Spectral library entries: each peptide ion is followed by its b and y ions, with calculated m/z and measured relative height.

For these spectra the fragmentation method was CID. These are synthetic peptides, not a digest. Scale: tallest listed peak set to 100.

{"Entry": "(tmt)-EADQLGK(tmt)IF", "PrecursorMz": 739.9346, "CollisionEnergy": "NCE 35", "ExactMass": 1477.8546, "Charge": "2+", "mass_to_charge": [359.213, 403.771, 430.250, 545.277, 560.832, 600.853, 636.428, 657.395, 673.335, 693.450, 786.419, 806.534, 843.441, 934.592, 1049.619, 1120.656], "y": [14, 1, 7, 75, 2, 100, 9, 81, 15, 22, 12, 10, 5, 44, 8, 15], "ion": ["b1", "y5(2+)", "b2", "b3", "y8(2+)", "b7(2+)", "y3", "b8(2+)", "b4", "y4", "b5", "y5", "b6", "y6", "y7", "y8"]}

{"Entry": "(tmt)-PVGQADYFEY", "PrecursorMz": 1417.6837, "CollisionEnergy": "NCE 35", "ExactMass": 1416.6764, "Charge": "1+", "mass_to_charge": [426.291, 483.313, 611.371, 682.409, 797.435, 960.499, 1107.567, 1236.610], "y": [6, 5, 17, 14, 100, 43, 47, 99], "ion": ["b2", "b3", "b4", "b5", "b6", "b7", "b8", "b9"]}

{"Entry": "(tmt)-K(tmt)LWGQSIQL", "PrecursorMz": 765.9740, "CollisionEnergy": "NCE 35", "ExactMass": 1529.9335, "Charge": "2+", "mass_to_charge": [260.160, 472.310, 536.339, 579.855, 587.428, 588.335, 636.397, 645.357, 700.512, 831.436, 886.591, 943.613, 944.520, 1071.672, 1158.703, 1271.788], "y": [2, 4, 23, 62, 10, 2, 41, 15, 100, 2, 10, 4, 3, 8, 7, 14], "ion": ["y2", "b4(2+)", "b5(2+)", "b6(2+)", "b1", "y5", "b7(2+)", "y6", "b2", "y7", "b3", "b4", "y8", "b5", "b6", "b7"]}

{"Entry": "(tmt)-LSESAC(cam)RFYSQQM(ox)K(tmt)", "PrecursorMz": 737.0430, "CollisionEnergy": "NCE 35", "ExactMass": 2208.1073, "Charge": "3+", "mass_to_charge": [672.334, 715.850, 825.900, 933.937], "y": [1, 100, 1, 1], "ion": ["b9(2+)", "b10(2+)", "y11(2+)", "y13(2+)"]}

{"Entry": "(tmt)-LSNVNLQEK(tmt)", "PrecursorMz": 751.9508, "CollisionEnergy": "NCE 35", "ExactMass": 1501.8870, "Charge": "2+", "mass_to_charge": [343.254, 376.276, 430.286, 505.318, 544.329, 633.377, 643.398, 746.461, 757.441, 860.504, 870.525, 959.572, 998.583, 1073.615, 1127.626, 1160.647], "y": [37, 59, 19, 39, 47, 47, 59, 21, 29, 74, 40, 22, 33, 29, 48, 100], "ion": ["b1", "y1", "b2", "y2", "b3", "y3", "b4", "y4", "b5", "y5", "b6", "y6", "b7", "y7", "b8", "y8"]}

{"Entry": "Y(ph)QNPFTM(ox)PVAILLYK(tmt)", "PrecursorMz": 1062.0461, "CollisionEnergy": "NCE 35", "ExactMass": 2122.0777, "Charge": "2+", "mass_to_charge": [372.096, 376.276, 486.138, 524.852, 539.339, 573.378, 583.191, 646.896, 652.423, 697.420, 730.260, 765.507, 770.954, 819.481, 831.307, 876.502, 878.591, 940.531, 949.628, 978.343, 1048.697, 1075.396, 1145.750, 1174.464, 1245.501, 1292.785, 1358.585, 1393.833, 1471.669, 1540.901, 1584.753, 1637.954, 1747.817, 1751.997, 1880.055], "y": [7, 59, 6, 1, 15, 5, 6, 9, 17, 8, 15, 37, 13, 65, 13, 36, 24, 20, 44, 61, 17, 5, 100, 13, 20, 25, 9, 19, 6, 6, 7, 7, 15, 5, 5], "ion": ["b2", "y1", "b3", "y7(2+)", "y2", "y8(2+)", "b4", "y9(2+)", "y3", "y10(2+)", "b5", "y4", "y11(2+)", "y12(2+)", "b6", "y13(2+)", "y5", "y14(2+)", "y6", "b7", "y7", "b8", "y8", "b9", "b10", "y9", "b11", "y10", "b12", "y11", "b13", "y12", "b14", "y13", "y14"]}

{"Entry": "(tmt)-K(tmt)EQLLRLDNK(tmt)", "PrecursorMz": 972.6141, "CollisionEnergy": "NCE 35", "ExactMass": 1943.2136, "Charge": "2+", "mass_to_charge": [376.276, 490.319, 535.852, 550.853, 587.428, 605.346, 613.903, 614.882, 670.445, 679.404, 716.471, 718.430, 727.958, 784.980, 844.529, 874.531, 957.613, 987.615, 1070.697, 1100.699, 1226.798, 1228.757, 1339.883, 1357.800, 1454.910, 1568.952], "y": [19, 35, 2, 2, 20, 10, 10, 4, 10, 6, 20, 6, 100, 24, 11, 10, 29, 5, 10, 10, 6, 16, 8, 14, 56, 10], "ion": ["y1", "y2", "b5(2+)", "y7(2+)", "b1", "y3", "b6(2+)", "y8(2+)", "b7(2+)", "y9(2+)", "b2", "y4", "b8(2+)", "b9(2+)", "b3", "y5", "b4", "y6", "b5", "y7", "b6", "y8", "b7", "y9", "b8", "b9"]}

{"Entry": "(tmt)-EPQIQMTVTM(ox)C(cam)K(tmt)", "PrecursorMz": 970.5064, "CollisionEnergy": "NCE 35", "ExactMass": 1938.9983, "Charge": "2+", "mass_to_charge": [359.213, 536.306, 584.324, 697.408, 784.389, 791.404, 825.467, 883.458, 1115.546, 1156.623, 1243.605, 1581.800], "y": [100, 33, 33, 67, 67, 67, 67, 33, 33, 33, 67, 100], "ion": ["b1", "y2", "b3", "b4", "y4", "y11(2+)", "b5", "y5", "y7", "b8", "y8", "y11"]}

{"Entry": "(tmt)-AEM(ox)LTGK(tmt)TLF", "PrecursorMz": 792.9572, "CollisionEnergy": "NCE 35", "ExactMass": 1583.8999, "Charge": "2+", "mass_to_charge": [301.207, 430.250, 577.285, 578.336, 603.352, 642.857, 653.876, 690.369, 710.418, 737.476, 794.497, 848.439, 895.545, 1008.629, 1155.665, 1284.707], "y": [11, 28, 8, 1, 19, 2, 37, 12, 100, 5, 2, 4, 24, 12, 12, 9], "ion": ["b1", "b2", "b3", "y8(2+)", "b7(2+)", "y9(2+)", "b8(2+)", "b4", "b9(2+)", "y4", "y5", "b6", "y6", "y7", "y8", "y9"]}

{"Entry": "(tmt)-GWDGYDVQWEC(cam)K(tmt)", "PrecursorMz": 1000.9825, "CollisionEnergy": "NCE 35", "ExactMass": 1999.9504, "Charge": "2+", "mass_to_charge": [287.192, 376.276, 473.271, 536.306, 588.298, 645.319, 665.349, 707.337, 764.851, 808.383, 851.428, 857.890, 923.410, 979.487, 1022.478, 1078.555, 1150.537, 1193.582, 1336.616, 1356.646, 1413.667, 1465.659, 1528.694, 1625.689, 1714.773], "y": [1, 17, 9, 20, 85, 5, 15, 2, 1, 9, 24, 2, 79, 57, 10, 62, 21, 15, 8, 3, 100, 17, 8, 6, 2], "ion": ["b1", "y1", "b2", "y2", "b3", "b4", "y3", "y9(2+)", "y10(2+)", "b5", "y4", "y11(2+)", "b6", "y5", "b7", "y6", "b8", "y7", "b9", "y8", "y9", "b10", "y10", "b11", "y11"]}

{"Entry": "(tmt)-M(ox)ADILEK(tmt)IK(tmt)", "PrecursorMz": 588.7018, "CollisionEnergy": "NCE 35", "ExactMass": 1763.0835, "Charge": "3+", "mass_to_charge": [376.276, 377.206, 423.812, 488.334, 489.360, 544.876, 563.270, 601.418, 638.373, 658.931, 694.915, 918.480], "y": [100, 15, 11, 4, 5, 9, 5, 27, 2, 2, 9, 1], "ion": ["y1", "b1", "y3(2+)", "y4(2+)", "y2", "y5(2+)", "b3", "y6(2+)", "b7(2+)", "y7(2+)", "b8(2+)", "b6"]}

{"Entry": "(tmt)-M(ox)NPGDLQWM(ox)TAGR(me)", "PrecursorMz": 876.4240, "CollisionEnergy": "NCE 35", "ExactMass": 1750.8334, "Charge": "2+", "mass_to_charge": [317.193, 376.181, 377.206, 418.241, 491.249, 565.276, 582.777, 588.301, 631.303, 645.323, 688.325, 751.356, 760.350, 992.498, 1001.492, 1107.525, 1164.547, 1187.572, 1261.599, 1334.607, 1375.642, 1435.655, 1506.692, 1563.713], "y": [3, 3, 8, 3, 16, 1, 1, 2, 2, 2, 3, 5, 96, 100, 11, 2, 2, 6, 25, 3, 12, 2, 1, 5], "ion": ["y3", "y6(2+)", "b1", "y4", "b2", "y5", "y10(2+)", "b3", "y11(2+)", "b4", "y12(2+)", "y6", "b5", "y8", "b7", "y9", "y10", "b8", "y11", "b9", "y12", "b10", "b11", "b12"]}

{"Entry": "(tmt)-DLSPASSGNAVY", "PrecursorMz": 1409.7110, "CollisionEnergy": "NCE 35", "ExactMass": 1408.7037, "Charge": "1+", "mass_to_charge": [458.281, 545.313, 642.366, 713.403, 800.435, 865.405, 887.467, 944.489, 1058.532, 1129.569, 1228.637], "y": [24, 69, 7, 41, 28, 21, 21, 17, 66, 100, 79], "ion": ["b2", "b3", "b4", "b5", "b6", "y9", "b7", "b8", "b9", "b10", "b11"]}

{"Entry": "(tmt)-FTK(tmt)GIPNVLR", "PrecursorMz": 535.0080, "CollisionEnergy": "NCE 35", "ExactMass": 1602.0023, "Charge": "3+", "mass_to_charge": [175.119, 288.203, 377.239, 387.271, 418.276, 446.786, 478.286, 501.314, 503.328, 551.855, 563.369, 598.367, 608.876, 613.893, 658.411, 711.451, 714.953, 768.473, 1005.650], "y": [24, 8, 8, 5, 10, 20, 8, 5, 91, 1, 4, 30, 100, 29, 82, 3, 51, 6, 6], "ion": ["y1", "y2", "b1", "y3", "b3(2+)", "b4(2+)", "b2", "y4", "b5(2+)", "b6(2+)", "y8(2+)", "y5", "b7(2+)", "y9(2+)", "b8(2+)", "y6", "b9(2+)", "y7", "b5"]}